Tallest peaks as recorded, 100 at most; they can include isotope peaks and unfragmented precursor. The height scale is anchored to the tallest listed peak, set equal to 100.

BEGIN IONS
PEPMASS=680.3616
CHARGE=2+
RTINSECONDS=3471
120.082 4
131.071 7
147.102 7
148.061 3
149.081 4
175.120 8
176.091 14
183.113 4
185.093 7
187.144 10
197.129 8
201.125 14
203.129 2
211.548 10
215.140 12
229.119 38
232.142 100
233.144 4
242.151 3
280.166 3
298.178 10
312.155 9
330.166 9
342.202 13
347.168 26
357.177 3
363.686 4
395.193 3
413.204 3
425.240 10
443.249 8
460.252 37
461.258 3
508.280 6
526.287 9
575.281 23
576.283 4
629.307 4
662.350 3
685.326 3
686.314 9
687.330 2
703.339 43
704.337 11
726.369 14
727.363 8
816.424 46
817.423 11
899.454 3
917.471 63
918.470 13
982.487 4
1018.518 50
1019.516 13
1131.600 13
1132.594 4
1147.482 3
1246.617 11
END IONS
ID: LDLTTLQDLN[Deamidated]GR - firm, 99%
Modified residues: deamidation on N10
Chemical formula: C57H98N16O22
Calculated mass: 1358.7042 Da
Matched intensity: 82%
Species: Brucella abortus
Measured neutral mass: 1358.709 Da
Order taken from the database: L1-D2
Peak identities:
* 175.120 = y1
* 187.144 = internal-LT-CO
* 197.129 = internal-LT-H2O
* 201.125 = a2
* 215.140 = internal-LT
* 229.119 = b2
* 232.142 = y2
* 233.144 = y2 isotope
* 242.151 = internal-LQ
* 312.155 = internal-DLT-H2O
* 330.166 = internal-DLT
* 342.202 = b3
* 347.168 = y3
* 357.177 = internal-LQD
* 425.240 = b4-H2O
* 443.249 = b4
* 460.252 = y4
* 461.258 = y4 isotope
* 526.287 = b5-H2O
* 575.281 = y5
* 576.283 = y5 isotope
* 685.326 = y6-H2O
* 686.314 = y6-NH3
* 703.339 = y6
* 704.337 = y6 isotope
* 816.424 = y7
* 817.423 = y7 isotope
* 899.454 = y8-H2O
* 917.471 = y8
* 918.470 = y8 isotope
* 1018.518 = y9
* 1019.516 = y9 isotope
* 1131.600 = y10
* 1132.594 = y10 isotope

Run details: Sample source (organism): Brucella abortus. Conditions of this sample: strain: 104-M; material: cells. The protein sample was treated with trypsin for digestion. The spectra were recorded on Q Exactive.